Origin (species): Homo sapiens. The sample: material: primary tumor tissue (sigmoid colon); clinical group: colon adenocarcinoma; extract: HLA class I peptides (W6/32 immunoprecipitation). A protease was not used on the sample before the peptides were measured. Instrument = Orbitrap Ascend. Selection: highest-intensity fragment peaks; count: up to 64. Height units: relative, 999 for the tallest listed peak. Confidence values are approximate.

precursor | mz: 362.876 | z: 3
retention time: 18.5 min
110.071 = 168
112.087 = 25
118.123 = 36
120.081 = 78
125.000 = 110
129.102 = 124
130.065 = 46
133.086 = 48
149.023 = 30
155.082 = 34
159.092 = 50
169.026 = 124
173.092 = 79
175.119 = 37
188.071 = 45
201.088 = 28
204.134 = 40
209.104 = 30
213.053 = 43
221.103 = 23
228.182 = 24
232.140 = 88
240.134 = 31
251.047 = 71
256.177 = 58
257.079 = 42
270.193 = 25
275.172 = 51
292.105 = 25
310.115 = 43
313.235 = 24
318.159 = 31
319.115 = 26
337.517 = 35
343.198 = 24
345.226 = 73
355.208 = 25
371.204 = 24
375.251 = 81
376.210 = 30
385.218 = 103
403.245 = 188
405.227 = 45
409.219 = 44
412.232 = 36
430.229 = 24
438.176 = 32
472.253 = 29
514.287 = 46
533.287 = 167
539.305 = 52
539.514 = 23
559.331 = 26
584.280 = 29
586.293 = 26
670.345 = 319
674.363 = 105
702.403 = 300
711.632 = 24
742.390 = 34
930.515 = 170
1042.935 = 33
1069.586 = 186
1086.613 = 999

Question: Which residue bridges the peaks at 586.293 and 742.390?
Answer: A residue mass of 156.101, that of arginine (R), matches the observed gap of 156.097.

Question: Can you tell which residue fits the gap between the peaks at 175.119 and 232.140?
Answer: The peaks are 57.021 apart, matching glycine (G) with residue mass 57.021.

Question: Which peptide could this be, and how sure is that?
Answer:
1) RLDSNRIGR, secure, 99%

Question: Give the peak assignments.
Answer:
ion	m/z
y(1) +R	175.12
y(2) +G	232.14
y(3) +I	345.23
y(6) +SNR	702.40
y(7)^2+ +D	409.22
y(8) +L	930.52
b(2) +RL	270.19
b(3) +D	385.22
b(4) +S	472.25
b(5) +N	586.29
b(6) +R	742.39
precursor	1086.61
imm(R-NH3)	112.09
Another precursor seems to contribute: RVFVGDHAGK/3 at m/z 362.53, with y(2) 204.13, b(2) 256.18, y(3) 275.17, b(3) 403.25, y(4) 412.23, y(6) 584.28, b(6) 674.36